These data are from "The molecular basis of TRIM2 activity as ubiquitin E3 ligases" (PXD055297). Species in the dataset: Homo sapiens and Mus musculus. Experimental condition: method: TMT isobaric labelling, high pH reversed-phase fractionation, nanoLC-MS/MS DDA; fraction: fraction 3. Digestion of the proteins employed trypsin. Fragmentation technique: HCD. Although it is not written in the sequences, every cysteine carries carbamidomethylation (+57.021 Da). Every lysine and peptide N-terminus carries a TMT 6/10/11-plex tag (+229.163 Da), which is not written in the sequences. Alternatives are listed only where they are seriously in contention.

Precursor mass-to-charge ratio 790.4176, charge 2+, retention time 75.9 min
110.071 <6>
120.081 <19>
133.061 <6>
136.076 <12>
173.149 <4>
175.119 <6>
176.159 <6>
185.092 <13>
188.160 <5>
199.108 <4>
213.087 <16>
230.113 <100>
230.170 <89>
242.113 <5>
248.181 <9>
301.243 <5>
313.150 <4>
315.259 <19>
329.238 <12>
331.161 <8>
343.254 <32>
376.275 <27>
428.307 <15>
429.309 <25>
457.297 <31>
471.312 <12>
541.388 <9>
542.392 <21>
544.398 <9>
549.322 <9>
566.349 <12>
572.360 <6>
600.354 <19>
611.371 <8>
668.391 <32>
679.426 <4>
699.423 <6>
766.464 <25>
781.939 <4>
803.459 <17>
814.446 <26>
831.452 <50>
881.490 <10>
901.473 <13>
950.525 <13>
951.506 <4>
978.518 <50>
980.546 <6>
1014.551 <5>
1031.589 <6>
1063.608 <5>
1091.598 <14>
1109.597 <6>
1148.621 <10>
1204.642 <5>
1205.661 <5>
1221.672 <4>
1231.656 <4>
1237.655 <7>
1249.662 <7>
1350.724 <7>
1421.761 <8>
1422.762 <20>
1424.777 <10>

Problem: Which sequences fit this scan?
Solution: LNPGGYFIGTTPN
Confidence: 0.99

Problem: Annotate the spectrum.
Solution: 120.081: Imm-F; 133.061: y(1); 136.076: Imm-Y; 199.108: TP internal; 213.087: y(2)-NH3; 230.113: y(2); 230.170: intact tag; 313.150: y(3)-H2O; 315.259: a(1); 331.161: y(3); 343.254: b(1); 457.297: b(2); 611.371: b(4); 668.391: b(5); 803.459: a(6); 831.452: b(6); 950.525: a(7); 978.518: b(7); 1063.608: a(8); 1091.598: b(8); 1148.621: b(9); 1231.656: b(10)-H2O; 1350.724: b(11)

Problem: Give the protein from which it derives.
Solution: mRNA cap guanine-N(7) methyltransferase (Rnmt, Q9D0L8, Mus musculus), residues 297 to 309.

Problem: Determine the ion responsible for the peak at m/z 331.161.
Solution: The peak at m/z 331.161 belongs to y(3), i.e. the last 3 residues (TPN), charge 1+.